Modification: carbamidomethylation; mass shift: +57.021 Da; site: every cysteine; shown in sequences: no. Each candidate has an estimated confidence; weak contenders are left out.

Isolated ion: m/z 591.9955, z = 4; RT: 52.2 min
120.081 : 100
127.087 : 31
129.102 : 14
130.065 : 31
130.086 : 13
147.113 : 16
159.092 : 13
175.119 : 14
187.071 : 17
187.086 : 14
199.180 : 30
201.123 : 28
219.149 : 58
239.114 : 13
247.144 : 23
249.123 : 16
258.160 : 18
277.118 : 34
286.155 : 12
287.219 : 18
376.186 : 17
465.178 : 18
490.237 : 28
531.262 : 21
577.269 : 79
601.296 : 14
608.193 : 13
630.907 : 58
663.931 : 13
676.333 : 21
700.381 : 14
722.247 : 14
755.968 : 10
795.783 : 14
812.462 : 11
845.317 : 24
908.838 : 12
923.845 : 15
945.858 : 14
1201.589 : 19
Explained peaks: imm F at 120.081, y1 at 175.119, a2 at 219.149, b2 at 247.144, b3 at 376.186, y4 at 490.237, y5 at 577.269, y6 at 676.333, y16++ at 945.858
Best match: VFEVPEMSPVTCCDVSSNNR with a calcium ion in place of two protons (+37.947 Da); the site is not settled
Reliability: uncertain, 40%
Neutral mass: 2363.953 Da

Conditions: The sample material stems from Homo sapiens. Recorded for this sample: material: oocyte (single cell); time: metaphase II; treatment: in vitro maturation. Protease: trypsin. The instrument was Q Exactive HF, and the fragmentation method was HCD.